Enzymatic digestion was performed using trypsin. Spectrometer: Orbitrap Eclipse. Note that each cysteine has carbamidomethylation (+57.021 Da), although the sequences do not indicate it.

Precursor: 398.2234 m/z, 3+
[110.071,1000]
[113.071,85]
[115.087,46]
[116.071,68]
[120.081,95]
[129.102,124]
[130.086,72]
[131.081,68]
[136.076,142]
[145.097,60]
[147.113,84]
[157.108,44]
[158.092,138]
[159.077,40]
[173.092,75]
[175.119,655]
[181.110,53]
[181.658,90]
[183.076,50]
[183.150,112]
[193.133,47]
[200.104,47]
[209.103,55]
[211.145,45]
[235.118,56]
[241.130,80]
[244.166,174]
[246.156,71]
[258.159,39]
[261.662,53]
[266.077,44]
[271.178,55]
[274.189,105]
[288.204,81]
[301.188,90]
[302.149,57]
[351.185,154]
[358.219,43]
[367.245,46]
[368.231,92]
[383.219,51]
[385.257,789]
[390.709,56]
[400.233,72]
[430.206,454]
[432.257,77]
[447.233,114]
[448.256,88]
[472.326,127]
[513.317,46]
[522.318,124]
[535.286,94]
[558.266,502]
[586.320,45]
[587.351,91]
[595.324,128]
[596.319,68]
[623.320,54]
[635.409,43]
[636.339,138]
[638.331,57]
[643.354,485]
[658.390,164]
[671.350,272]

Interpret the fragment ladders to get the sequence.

From precursor m/z 398.2234 and charge 3+, the neutral mass comes to 1191.648 Da.

y series | from C-terminus | start H2O + H+ (19.018):
y1 175.119: +156.101 = R
y2 288.204: +113.085 = L/I
y3 385.257: +97.053 = P
y4 522.318: +137.061 = H
y5 635.409: +113.091 = L/I
Subtracting the last y ion from MH+: 557.25 = a stretch of undetermined residues

For the b series, read from the N-terminus and start from a proton (1.007):
b2 258.159: +257.152 = maybe E + K, or R + T; order not shown
b4 430.206: +172.047 = maybe D + G; order not shown
b5 558.266: +128.060 = Q
b6 671.350: +113.084 = L/I

Together the steps give {257.152}{172.047}QLHPLR, with each open stretch written as its mass. Mass does not tell L from I, so L stands for either.

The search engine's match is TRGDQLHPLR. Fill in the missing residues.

257.152 Da is TR, whose residues add up to 257.149.
172.047 Da is GD, whose residues add up to 172.048.
The peptide's calculated mass is 1191.647 Da.

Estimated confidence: 0.99
Peak annotations:
* 110.071 = imm H
* 157.108 = y1-H2O
* 158.092 = b3(2+)
* 175.119 = y1
* 183.150 = PL-CO internal
* 193.133 = y3(2+)
* 211.145 = PL internal
* 235.118 = HP internal
* 241.130 = b2-NH3
* 258.159 = b2
* 261.662 = y4(2+)
* 271.178 = y2-NH3
* 288.204 = y2
* 367.245 = y3-H2O
* 368.231 = y3-NH3
* 385.257 = y3
* 430.206 = b4
* 522.318 = y4
* 558.266 = b5
* 635.409 = y5
* 643.354 = a6
* 671.350 = b6
Apparently also in the isolation window: GTTSFGPK [z=2] - y1 147.113, b2 159.077, y2 244.166, y3 301.188, y4 448.256, y5 535.286, y6 636.339